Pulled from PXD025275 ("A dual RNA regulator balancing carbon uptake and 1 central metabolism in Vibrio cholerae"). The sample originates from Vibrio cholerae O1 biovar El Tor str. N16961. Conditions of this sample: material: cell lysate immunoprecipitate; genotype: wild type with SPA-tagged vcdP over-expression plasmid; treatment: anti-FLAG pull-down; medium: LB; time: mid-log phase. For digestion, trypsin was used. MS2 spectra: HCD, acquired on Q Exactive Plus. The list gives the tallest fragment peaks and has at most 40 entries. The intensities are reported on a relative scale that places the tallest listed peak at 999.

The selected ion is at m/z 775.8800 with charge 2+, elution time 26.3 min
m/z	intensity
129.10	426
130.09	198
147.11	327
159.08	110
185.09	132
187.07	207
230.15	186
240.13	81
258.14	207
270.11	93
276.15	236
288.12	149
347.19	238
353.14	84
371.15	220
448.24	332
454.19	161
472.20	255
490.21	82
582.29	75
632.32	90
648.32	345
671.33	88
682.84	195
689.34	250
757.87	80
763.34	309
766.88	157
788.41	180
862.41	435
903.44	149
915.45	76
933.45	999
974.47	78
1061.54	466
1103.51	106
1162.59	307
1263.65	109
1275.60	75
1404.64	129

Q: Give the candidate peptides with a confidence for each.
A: GETTTKAVDAETAEK
Conf.: 99%
Also possible: none

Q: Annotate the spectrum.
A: 147.11 (y1), 276.15 (y2), 347.19 (y3), 448.24 (y4), 648.32 (y6), 763.34 (y7), 862.41 (y8), 933.45 (y9), 1061.54 (y10), 1162.59 (y11), 1263.65 (y12), 632.32 (y12++), 682.84 (y13++), 187.07 (b2), 288.12 (b3), 490.21 (b5), 689.34 (b7), 788.41 (b8), 903.44 (b9), 974.47 (b10), 1103.51 (b11), 1275.60 (b13), 1404.64 (b14), 129.10 (y1-H2O), 130.09 (y1-NH3), 258.14 (y2-H2O), 270.11 (b3-H2O), 371.15 (b4-H2O), 472.20 (b5-H2O), 671.33 (b7-H2O), 159.08 (a2), 766.88 (prec-H2O++), 230.15 (int. TK)

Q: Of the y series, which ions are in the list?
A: y1, y2, y3, y4, y6, y7, y8, y9, y10, y11, y12 and y13.

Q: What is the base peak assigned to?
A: m/z 933.45 is assigned as y9, that is, the last 9 residues (AVDAETAEK), charge 1+.